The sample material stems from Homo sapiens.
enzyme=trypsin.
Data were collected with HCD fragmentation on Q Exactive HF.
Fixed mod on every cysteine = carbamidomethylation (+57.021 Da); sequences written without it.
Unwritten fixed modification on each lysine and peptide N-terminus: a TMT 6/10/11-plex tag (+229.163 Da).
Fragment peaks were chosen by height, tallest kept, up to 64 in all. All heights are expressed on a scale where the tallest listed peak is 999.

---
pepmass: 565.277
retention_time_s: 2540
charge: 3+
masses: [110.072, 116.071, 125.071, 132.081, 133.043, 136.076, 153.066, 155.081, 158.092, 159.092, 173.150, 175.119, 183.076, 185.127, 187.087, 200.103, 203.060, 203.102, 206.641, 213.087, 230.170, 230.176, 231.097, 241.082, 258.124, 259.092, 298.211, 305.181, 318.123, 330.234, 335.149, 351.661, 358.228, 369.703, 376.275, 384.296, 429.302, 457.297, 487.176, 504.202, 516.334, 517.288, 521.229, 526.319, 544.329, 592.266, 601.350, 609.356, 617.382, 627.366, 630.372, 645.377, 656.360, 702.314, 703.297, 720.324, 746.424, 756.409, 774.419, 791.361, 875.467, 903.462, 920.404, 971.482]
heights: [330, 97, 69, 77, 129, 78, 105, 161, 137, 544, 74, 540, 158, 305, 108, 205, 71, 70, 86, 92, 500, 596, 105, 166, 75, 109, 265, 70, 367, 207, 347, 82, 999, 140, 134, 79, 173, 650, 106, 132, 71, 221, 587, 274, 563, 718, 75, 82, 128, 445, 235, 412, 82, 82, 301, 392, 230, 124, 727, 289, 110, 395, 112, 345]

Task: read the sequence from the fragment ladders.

The precursor ion (m/z 565.277, charge 3+) has a neutral mass of 1692.809 Da.

y ladder, starting at 19.018 for water plus a proton, read from the C-terminus:
y1 175.119: +156.101 = R
y2 335.149: +160.030 = C(+57.02)
y3 521.229: +186.080 = W
y4 592.266: +71.037 = A
y5 720.324: +128.058 = Q
y6 791.361: +71.037 = A
y7 920.404: +129.043 = E
From the end of the y ladder to the whole peptide (MH+): 773.41 = a gap (residues unknown)

b series read N-terminus first; origin at a proton (1.007):
b1 358.228: +357.221 = Q with the terminal +229.16
b2 457.297: +99.069 = V
b3 544.329: +87.032 = S
b4 645.377: +101.048 = T
b5 774.419: +129.042 = E
b6 903.462: +129.043 = E

Matched to QVSTEEAQAWCR, 1692.809 Da calc.

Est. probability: 0.99
Fragment annotation: 358.228 b1 | 774.419 b5 | 592.266 y4 | 457.297 b2 | 521.229 y3 | 544.329 b3 | 159.092 imm. W | 175.119 y1 | 230.170 cleaved tag | 627.366 b4-H2O | 645.377 b4 | 903.462 b6 | 720.324 y5 | 318.123 y2-NH3 | 335.149 y2 | 703.297 y5-NH3 | 791.361 y6 | 526.319 b3-H2O | 746.424 a5 | 330.234 a1 | 200.103 internal AQ | 429.302 a2 | 241.082 internal EE-H2O | 158.092 y1-NH3 | 504.202 y3-NH3 | 133.043 imm. C(cam) | 617.382 a4 | 756.409 b5-H2O | 920.404 y7 | 875.467 a6 | 259.092 internal EE | 231.097 internal TE | 213.087 internal TE-H2O | 258.124 internal AW | 516.334 a3 | 203.102 internal TE-CO